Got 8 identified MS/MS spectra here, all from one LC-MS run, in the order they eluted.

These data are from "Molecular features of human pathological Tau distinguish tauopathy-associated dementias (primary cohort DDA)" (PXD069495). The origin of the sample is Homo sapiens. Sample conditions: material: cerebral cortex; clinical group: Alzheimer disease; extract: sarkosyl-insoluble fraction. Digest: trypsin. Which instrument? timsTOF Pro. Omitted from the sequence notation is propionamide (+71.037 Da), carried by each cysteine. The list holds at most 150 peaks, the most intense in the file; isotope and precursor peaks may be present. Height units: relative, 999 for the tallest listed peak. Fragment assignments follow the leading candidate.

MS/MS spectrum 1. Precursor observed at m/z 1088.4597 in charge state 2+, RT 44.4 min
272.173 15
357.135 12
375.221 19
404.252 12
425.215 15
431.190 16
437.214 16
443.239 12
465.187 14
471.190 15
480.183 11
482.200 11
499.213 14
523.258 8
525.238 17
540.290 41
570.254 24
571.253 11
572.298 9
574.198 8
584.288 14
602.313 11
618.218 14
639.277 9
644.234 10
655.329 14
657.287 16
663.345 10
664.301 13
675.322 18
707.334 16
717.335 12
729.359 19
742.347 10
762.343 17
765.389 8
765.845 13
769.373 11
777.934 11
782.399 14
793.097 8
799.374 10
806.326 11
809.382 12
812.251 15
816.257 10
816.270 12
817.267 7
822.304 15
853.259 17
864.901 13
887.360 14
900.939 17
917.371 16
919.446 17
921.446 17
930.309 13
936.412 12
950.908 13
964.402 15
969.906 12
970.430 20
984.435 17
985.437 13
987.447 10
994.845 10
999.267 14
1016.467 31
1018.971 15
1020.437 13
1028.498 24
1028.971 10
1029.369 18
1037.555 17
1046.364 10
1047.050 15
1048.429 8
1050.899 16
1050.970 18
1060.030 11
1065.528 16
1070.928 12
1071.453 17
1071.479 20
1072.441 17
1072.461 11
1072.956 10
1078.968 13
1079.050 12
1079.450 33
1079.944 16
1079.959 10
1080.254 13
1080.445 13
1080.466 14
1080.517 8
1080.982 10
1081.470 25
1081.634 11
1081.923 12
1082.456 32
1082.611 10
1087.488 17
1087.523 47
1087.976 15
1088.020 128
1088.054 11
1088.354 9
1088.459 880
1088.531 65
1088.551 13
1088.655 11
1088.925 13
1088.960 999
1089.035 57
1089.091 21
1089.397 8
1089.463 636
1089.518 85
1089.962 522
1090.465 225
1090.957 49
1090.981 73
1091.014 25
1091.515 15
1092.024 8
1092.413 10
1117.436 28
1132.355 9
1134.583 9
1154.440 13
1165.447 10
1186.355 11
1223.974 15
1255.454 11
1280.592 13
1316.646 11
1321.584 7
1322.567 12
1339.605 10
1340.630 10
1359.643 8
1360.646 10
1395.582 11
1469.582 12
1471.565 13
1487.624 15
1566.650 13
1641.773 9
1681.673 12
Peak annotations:
| m/z | ion |
|---|---|
| 404.252 | y4 |
| 707.334 | y6 |
| 921.446 | y8 |
| 1360.646 | y12 |
| 644.234 | b5 |
| 816.270 | b7 |
| 930.309 | b8 |
| 1469.582 | b13 |
| 822.304 | b14++ |
| 1079.450 | prec-H2O++ |
| 1088.459 | prec++ |
| 817.267 | b7 iso1 |
| 1079.944 | prec-H2O++ iso1 |
| 1079.959 | prec-H2O++ iso1 |
| 1080.445 | prec-H2O++ iso2 |
| 1080.466 | prec-H2O++ iso2 |
ID: HTGCCGDNDPIDVCEIGSK [highly likely, 90%]
Share of listed intensity explained: 19%; Organism: Homo sapiens

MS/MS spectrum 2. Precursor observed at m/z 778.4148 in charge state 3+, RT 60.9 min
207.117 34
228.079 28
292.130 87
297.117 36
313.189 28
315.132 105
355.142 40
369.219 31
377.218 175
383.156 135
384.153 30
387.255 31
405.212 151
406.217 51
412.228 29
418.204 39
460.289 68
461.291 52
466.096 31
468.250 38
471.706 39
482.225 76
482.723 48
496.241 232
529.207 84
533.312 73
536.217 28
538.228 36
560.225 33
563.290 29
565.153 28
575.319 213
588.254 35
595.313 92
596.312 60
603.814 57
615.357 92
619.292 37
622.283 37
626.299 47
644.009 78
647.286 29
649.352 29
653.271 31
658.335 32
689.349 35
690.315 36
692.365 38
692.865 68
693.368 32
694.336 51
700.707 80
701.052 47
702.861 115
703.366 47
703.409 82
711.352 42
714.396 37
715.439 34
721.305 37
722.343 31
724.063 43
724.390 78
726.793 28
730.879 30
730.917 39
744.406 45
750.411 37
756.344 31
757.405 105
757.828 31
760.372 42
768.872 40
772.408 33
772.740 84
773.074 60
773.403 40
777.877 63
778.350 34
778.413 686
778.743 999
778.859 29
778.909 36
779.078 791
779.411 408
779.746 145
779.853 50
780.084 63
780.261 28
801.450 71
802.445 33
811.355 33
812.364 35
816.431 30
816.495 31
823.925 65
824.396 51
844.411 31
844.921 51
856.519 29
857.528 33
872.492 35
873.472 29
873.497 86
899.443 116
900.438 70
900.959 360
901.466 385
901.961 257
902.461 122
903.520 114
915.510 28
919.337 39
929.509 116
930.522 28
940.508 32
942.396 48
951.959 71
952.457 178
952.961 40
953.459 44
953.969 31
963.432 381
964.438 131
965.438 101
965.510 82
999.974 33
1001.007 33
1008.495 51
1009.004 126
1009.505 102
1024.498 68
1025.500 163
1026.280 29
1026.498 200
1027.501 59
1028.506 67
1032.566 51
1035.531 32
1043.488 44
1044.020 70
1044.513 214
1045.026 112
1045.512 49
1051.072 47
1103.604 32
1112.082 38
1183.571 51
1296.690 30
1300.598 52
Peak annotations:
| m/z | ion |
|---|---|
| 460.289 | y4 |
| 575.319 | y5 |
| 703.409 | y6 |
| 816.495 | y7 |
| 903.520 | y8 |
| 1032.566 | y9 |
| 603.814 | y10++ |
| 702.861 | y12++ |
| 823.925 | y14++ |
| 900.959 | y16++ |
| 292.130 | b3 |
| 405.212 | b4 |
| 533.312 | b5 |
| 816.431 | b8 |
| 929.509 | b9 |
| 694.336 | y12-NH3++ |
| 750.411 | y13-H2O++ |
| 1035.531 | b19-H2O++ |
| 377.218 | a4 |
| 772.408 | prec-H2O+++ |
| 772.740 | prec-NH3+++ |
| 778.413 | prec+++ |
| 595.313 | internal-PGELPT |
| 406.217 | b4 iso1 |
| 596.312 | internal-PGELPT iso1 |
| 703.366 | y12++ iso1 |
| 773.074 | prec-NH3+++ iso1 |
| 773.403 | prec-NH3+++ iso2 |
| 778.743 | prec+++ iso1 |
| 779.078 | prec+++ iso2 |
| 779.411 | prec+++ iso3 |
| 901.466 | y16++ iso1 |
| 901.961 | y16++ iso2 |
| 902.461 | y16++ iso3 |
ID: YAGLKPGELPTCESLKDTIAR [almost certain, 99%]
Share of listed intensity explained: 47%; Organism: Homo sapiens

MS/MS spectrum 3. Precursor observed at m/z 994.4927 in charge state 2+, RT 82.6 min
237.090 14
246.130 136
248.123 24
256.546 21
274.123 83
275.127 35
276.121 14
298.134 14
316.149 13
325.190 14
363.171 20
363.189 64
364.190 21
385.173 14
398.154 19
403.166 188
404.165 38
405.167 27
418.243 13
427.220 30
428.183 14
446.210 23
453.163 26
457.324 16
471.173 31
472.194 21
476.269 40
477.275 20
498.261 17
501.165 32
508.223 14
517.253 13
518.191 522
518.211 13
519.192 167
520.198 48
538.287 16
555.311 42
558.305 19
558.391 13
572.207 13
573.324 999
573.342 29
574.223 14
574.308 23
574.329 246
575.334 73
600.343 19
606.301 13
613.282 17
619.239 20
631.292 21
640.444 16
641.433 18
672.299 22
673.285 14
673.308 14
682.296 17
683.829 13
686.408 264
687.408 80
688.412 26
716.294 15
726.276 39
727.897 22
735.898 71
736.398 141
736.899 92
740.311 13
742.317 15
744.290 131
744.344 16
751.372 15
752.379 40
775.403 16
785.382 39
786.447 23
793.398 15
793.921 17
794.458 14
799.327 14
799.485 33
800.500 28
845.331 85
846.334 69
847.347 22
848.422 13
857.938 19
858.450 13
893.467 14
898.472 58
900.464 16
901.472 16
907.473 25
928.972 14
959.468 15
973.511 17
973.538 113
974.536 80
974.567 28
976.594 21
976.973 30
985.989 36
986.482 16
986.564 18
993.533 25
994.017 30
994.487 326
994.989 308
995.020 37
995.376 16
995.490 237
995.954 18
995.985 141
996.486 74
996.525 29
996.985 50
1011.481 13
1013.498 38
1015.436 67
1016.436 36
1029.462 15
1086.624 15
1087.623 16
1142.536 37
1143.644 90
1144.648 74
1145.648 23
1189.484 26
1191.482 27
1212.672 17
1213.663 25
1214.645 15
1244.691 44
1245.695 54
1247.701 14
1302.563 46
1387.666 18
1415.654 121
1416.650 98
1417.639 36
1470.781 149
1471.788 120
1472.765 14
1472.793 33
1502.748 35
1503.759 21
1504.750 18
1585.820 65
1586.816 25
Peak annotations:
| m/z | ion |
|---|---|
| 363.189 | y3 |
| 476.269 | y4 |
| 573.324 | y5 |
| 686.408 | y6 |
| 799.485 | y7 |
| 973.538 | y8 |
| 1086.624 | y9 |
| 1143.644 | y10 |
| 1244.691 | y11 |
| 1470.781 | y13 |
| 735.898 | y13++ |
| 1585.820 | y14 |
| 793.398 | y14++ |
| 857.938 | y15++ |
| 907.473 | y16++ |
| 274.123 | b2 |
| 403.166 | b3 |
| 518.191 | b4 |
| 744.290 | b6 |
| 845.331 | b7 |
| 1015.436 | b9 |
| 1189.484 | b10 |
| 1302.563 | b11 |
| 1415.654 | b12 |
| 555.311 | y5-H2O |
| 898.472 | y16-H2O++ |
| 726.276 | b6-H2O |
| 246.130 | a2 |
| 716.294 | a6 |
| 1387.666 | a12 |
| 985.989 | prec-NH3++ |
| 994.487 | prec++ |
| 385.173 | internal-PETG |
| 427.220 | internal-PLTD |
| 446.210 | internal-TGLC |
| 471.173 | internal-EDPE |
| 672.299 | internal-PETGLC |
| 275.127 | b2 iso1 |
| 364.190 | y3 iso1 |
| 477.275 | y4 iso1 |
| 519.192 | b4 iso1 |
| 520.198 | b4 iso2 |
| 673.308 | internal-PETGLC iso1 |
| 687.408 | y6 iso1 |
| 688.412 | y6 iso2 |
| 846.334 | b7 iso1 |
| 974.536 | y8 iso1 |
| 986.482 | prec-NH3++ iso1 |
| 994.989 | prec++ iso1 |
| 995.490 | prec++ iso2 |
| 995.985 | prec++ iso3 |
| 1016.436 | b9 iso1 |
| 1087.623 | y9 iso1 |
| 1144.648 | y10 iso1 |
| 1145.648 | y10 iso2 |
| 1245.695 | y11 iso1 |
| 1416.650 | b12 iso1 |
| 1471.788 | y13 iso1 |
| 1472.793 | y13 iso2 |
| 1586.816 | y14 iso1 |
ID: CVEDPETGLCLLPLTDK [almost certain, 99%]
Share of listed intensity explained: 71%; Organism: Homo sapiens

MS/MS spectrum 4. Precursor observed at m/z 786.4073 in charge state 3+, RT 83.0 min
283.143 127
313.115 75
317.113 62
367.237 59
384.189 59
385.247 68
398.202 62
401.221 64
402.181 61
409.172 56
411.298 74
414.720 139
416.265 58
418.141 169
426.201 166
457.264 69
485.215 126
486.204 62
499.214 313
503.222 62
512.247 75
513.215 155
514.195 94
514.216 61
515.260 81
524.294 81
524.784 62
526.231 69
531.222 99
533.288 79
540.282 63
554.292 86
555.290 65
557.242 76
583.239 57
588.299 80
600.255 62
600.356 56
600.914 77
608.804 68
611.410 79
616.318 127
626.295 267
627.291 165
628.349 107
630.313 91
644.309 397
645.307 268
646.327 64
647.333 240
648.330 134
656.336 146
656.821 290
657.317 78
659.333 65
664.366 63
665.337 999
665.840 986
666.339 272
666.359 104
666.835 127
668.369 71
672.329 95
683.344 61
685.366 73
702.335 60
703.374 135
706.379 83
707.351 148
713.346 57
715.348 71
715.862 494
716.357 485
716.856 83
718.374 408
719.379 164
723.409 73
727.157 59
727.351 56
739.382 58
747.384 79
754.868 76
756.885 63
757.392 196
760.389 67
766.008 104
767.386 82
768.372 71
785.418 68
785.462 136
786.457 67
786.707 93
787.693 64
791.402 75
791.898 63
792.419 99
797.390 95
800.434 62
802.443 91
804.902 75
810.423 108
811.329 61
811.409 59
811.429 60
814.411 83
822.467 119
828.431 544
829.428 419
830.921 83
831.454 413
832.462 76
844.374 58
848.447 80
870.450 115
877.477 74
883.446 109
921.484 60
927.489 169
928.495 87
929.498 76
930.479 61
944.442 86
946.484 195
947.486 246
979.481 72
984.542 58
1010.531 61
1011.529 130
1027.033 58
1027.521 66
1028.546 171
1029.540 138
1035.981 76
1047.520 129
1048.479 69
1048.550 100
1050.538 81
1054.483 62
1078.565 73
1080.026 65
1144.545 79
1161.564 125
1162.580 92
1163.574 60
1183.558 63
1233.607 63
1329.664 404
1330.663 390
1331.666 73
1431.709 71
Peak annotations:
| m/z | ion |
|---|---|
| 533.288 | y5 |
| 647.333 | y6 |
| 718.374 | y7 |
| 831.454 | y8 |
| 946.484 | y9 |
| 1047.520 | y10 |
| 1161.564 | y11 |
| 1329.664 | y13 |
| 665.337 | y13++ |
| 715.862 | y14++ |
| 418.141 | b3 |
| 531.222 | b4 |
| 644.309 | b5 |
| 757.392 | b6 |
| 828.431 | b7 |
| 927.489 | b8 |
| 1028.546 | b9 |
| 630.313 | y6-NH3 |
| 515.260 | y10-H2O++ |
| 1144.545 | y11-NH3 |
| 656.336 | y13-H2O++ |
| 656.821 | y13-NH3++ |
| 707.351 | y14-NH3++ |
| 756.885 | y15-NH3++ |
| 848.447 | y17-H2O++ |
| 1048.550 | y20-H2O++ |
| 513.215 | b4-H2O |
| 514.195 | b4-NH3 |
| 626.295 | b5-H2O |
| 739.382 | b6-H2O |
| 810.423 | b7-H2O |
| 811.409 | b7-NH3 |
| 1010.531 | b9-H2O |
| 1011.529 | b9-NH3 |
| 800.434 | a7 |
| 283.143 | internal-PAN |
| 384.189 | internal-TPAN |
| 385.247 | internal-LAVT |
| 401.221 | internal-CLI |
| 402.181 | internal-NCL |
| 411.298 | internal-LILA |
| 499.214 | internal-PANTD |
| 514.216 | b4-H2O iso1 |
| 645.307 | b5 iso1 |
| 648.330 | y6 iso1 |
| 657.317 | y13-NH3++ iso1 |
| 665.840 | y13++ iso1 |
| 666.339 | y13++ iso2 |
| 716.357 | y14++ iso1 |
| 716.856 | y14++ iso2 |
| 719.379 | y7 iso1 |
| 811.429 | b7-H2O iso1 |
| 829.428 | b7 iso1 |
| 832.462 | y8 iso1 |
| 928.495 | b8 iso1 |
| 929.498 | b8 iso2 |
| 1330.663 | y13 iso1 |
| 1331.666 | y13 iso2 |
ID: ENCLILAVTPANTDLANSDALK [almost certain, 99%]
Share of listed intensity explained: 61%; Organism: Homo sapiens

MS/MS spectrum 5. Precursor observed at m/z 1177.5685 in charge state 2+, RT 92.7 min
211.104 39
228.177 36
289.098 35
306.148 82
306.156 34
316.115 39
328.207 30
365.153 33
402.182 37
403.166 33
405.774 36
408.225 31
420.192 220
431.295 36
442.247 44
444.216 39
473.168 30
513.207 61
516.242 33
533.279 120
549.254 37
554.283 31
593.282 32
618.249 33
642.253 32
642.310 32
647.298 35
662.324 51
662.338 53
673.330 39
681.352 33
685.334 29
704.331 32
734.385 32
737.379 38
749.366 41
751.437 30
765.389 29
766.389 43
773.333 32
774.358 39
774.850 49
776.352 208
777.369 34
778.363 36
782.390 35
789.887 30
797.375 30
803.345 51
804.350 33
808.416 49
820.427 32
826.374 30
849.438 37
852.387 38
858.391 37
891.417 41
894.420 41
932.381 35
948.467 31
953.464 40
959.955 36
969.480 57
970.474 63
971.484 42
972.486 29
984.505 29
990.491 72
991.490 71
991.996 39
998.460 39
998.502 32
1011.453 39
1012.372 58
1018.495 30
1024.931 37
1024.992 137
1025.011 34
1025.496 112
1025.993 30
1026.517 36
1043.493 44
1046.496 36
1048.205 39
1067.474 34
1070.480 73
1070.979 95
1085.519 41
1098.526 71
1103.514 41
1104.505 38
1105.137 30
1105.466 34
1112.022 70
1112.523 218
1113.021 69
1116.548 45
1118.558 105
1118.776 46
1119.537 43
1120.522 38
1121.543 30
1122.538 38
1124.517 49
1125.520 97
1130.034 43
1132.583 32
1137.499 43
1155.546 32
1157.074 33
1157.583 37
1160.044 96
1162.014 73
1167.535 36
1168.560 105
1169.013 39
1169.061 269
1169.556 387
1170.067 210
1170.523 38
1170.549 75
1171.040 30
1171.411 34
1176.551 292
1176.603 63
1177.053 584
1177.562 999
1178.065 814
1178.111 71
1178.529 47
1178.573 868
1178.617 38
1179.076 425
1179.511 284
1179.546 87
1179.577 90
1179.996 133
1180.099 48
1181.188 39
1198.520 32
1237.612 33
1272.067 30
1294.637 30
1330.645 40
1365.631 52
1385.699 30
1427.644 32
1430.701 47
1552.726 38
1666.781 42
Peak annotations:
| m/z | ion |
|---|---|
| 306.148 | y2 |
| 420.192 | y3 |
| 533.279 | y4 |
| 662.324 | y5 |
| 776.352 | y6 |
| 990.491 | y8 |
| 1118.558 | y9 |
| 642.310 | b6 |
| 1121.543 | b10 |
| 789.887 | b14++ |
| 1024.992 | b18++ |
| 1112.022 | b19++ |
| 402.182 | y3-H2O |
| 403.166 | y3-NH3 |
| 516.242 | y4-NH3 |
| 1430.701 | y12-NH3 |
| 1103.514 | b19-NH3++ |
| 1168.560 | prec-H2O++ |
| 1169.061 | prec-NH3++ |
| 1177.562 | prec++ |
| 991.490 | y8 iso1 |
| 1025.496 | b18++ iso1 |
| 1025.993 | b18++ iso2 |
| 1122.538 | b10 iso1 |
| 1169.556 | prec-NH3++ iso1 |
| 1170.067 | prec-NH3++ iso2 |
| 1178.065 | prec++ iso1 |
| 1178.573 | prec++ iso2 |
| 1179.076 | prec++ iso3 |
ID: EENVGLHQTLDQTLNELNCI [highly likely, 90%]
Share of listed intensity explained: 47%; Organism: Homo sapiens

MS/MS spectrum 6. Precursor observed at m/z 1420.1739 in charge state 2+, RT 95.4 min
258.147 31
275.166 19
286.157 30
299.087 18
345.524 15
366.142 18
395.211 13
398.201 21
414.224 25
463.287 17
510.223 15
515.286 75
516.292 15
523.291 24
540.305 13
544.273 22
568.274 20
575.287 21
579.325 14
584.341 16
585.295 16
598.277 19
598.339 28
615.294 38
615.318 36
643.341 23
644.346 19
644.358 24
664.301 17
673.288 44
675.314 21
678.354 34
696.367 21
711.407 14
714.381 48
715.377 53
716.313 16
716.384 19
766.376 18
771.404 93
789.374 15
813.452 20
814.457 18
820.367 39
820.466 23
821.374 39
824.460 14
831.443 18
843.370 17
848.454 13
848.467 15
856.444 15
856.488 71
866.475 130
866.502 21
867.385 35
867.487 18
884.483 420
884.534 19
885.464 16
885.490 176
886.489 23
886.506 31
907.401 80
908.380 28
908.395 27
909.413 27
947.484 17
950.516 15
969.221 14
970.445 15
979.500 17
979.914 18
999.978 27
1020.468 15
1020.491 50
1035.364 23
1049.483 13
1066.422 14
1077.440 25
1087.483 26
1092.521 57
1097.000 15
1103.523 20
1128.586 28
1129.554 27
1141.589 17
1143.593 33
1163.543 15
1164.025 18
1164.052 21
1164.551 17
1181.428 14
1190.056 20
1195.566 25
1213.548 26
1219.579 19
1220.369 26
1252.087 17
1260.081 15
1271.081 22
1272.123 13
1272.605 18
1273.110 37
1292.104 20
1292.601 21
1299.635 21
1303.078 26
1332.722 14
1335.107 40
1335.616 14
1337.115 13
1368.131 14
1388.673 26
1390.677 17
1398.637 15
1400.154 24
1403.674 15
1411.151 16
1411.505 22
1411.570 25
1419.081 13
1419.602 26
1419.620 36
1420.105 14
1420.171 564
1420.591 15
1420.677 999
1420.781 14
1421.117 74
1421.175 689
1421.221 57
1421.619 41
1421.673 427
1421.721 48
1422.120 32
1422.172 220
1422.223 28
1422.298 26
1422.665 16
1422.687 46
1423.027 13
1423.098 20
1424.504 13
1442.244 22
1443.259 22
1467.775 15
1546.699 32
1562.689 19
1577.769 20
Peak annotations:
| m/z | ion |
|---|---|
| 395.211 | y3 |
| 510.223 | y4 |
| 673.288 | y5 |
| 820.367 | y6 |
| 907.401 | y7 |
| 1020.468 | y8 |
| 1335.107 | y24++ |
| 258.147 | b3 |
| 515.286 | b6 |
| 643.341 | b7 |
| 714.381 | b8 |
| 771.404 | b9 |
| 884.483 | b10 |
| 1128.586 | b12 |
| 398.201 | b5-H2O |
| 696.367 | b8-H2O |
| 866.475 | b10-H2O |
| 856.488 | a10 |
| 1411.151 | prec-H2O++ |
| 516.292 | b6 iso1 |
| 644.346 | b7 iso1 |
| 821.374 | y6 iso1 |
| 885.490 | b10 iso1 |
| 886.489 | b10 iso2 |
| 1335.616 | y24++ iso1 |
ID: AVSTGVQAGIPM[Oxidation]PCFTTALSFYDGYR [almost certain, 99%]
Share of listed intensity explained: 21%; Organism: Homo sapiens

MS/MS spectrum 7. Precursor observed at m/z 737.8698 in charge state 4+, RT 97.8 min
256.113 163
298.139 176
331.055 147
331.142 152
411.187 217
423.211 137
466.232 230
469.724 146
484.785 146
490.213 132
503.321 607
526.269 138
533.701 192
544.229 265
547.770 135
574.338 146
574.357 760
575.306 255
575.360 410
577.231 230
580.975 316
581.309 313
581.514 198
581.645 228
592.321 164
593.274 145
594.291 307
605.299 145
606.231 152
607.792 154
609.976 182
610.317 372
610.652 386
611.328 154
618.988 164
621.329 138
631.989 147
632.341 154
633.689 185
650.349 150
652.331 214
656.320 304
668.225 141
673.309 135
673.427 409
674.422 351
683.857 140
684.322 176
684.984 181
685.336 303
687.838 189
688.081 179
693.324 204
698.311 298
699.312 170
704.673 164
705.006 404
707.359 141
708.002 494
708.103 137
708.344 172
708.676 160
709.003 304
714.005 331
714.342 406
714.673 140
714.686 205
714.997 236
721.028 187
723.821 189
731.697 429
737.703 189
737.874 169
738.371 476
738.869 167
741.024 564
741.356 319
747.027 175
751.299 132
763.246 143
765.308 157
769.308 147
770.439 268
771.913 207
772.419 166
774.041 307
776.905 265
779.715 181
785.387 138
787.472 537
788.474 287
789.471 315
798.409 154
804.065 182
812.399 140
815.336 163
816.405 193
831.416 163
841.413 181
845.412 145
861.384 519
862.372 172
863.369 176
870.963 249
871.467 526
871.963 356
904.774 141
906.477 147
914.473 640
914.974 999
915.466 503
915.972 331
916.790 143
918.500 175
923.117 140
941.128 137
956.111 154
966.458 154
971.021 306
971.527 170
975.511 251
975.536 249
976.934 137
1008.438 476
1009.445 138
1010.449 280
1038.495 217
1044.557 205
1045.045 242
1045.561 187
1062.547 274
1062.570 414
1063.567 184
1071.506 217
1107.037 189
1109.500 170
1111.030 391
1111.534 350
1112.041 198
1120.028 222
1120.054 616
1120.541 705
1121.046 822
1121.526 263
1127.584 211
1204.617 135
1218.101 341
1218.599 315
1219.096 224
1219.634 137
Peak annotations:
| m/z | ion |
|---|---|
| 771.913 | y13++ |
| 870.963 | y15++ |
| 580.975 | y15+++ |
| 914.473 | y16++ |
| 609.976 | y16+++ |
| 971.021 | y17++ |
| 1044.557 | y18++ |
| 904.774 | y22+++ |
| 411.187 | b3 |
| 698.311 | b5 |
| 861.384 | b6 |
| 1008.438 | b7 |
| 1121.526 | b8 |
| 685.336 | b17+++ |
| 737.874 | prec++++ |
| 581.309 | y15+++ iso1 |
| 581.645 | y15+++ iso2 |
| 699.312 | b5 iso1 |
| 772.419 | y13++ iso1 |
| 914.974 | y16++ iso1 |
| 971.527 | y17++ iso1 |
| 1009.445 | b7 iso1 |
ID: VHCCLYFISPTGHSLRPLDLEFMK [highly likely, 90%]
Share of listed intensity explained: 18%; Organism: Homo sapiens
Probably mixed in: LGVHPLSCHGWVLGEHGDSSVPVWSGMNVAGVSLK (5+, m/z 737.37): y5 503.321, y6 574.357, y7 673.427, y8 787.472, y10 975.536

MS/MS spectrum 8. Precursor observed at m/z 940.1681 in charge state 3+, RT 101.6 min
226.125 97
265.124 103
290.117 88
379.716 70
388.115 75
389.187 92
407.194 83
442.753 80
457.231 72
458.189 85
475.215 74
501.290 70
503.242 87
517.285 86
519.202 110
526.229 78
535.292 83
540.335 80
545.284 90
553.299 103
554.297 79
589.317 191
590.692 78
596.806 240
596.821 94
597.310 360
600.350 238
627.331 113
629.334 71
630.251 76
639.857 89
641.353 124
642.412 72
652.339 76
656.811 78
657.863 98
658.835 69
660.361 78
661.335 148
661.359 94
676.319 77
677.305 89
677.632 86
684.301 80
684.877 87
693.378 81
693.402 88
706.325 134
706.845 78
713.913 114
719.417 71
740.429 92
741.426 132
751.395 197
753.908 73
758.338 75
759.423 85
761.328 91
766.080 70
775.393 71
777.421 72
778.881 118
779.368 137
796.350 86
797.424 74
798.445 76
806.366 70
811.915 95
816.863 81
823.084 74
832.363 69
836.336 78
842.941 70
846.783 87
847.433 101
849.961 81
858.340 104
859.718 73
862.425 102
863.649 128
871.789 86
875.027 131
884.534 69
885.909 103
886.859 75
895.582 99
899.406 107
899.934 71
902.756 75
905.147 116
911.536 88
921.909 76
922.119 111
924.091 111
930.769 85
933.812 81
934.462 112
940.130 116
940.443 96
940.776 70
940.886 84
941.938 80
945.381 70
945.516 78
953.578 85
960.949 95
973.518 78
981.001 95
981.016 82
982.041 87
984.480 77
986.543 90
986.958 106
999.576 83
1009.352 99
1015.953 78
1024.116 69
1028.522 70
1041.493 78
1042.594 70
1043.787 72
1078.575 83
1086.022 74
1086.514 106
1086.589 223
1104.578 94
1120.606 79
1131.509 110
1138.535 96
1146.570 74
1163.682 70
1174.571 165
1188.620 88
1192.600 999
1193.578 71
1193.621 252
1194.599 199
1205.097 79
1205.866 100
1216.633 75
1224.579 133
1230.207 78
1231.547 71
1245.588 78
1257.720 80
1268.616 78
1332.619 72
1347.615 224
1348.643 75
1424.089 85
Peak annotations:
| m/z | ion |
|---|---|
| 751.395 | y6 |
| 1192.600 | y10 |
| 596.806 | y10++ |
| 981.001 | y17++ |
| 589.317 | b6 |
| 660.361 | b7 |
| 759.423 | b8 |
| 973.518 | b10 |
| 1086.589 | b11 |
| 457.231 | internal-DLID |
ID: TISSSLAVVDLIDAIQPGCINYDLVK [highly likely, 90%]
Share of listed intensity explained: 15%; Organism: Homo sapiens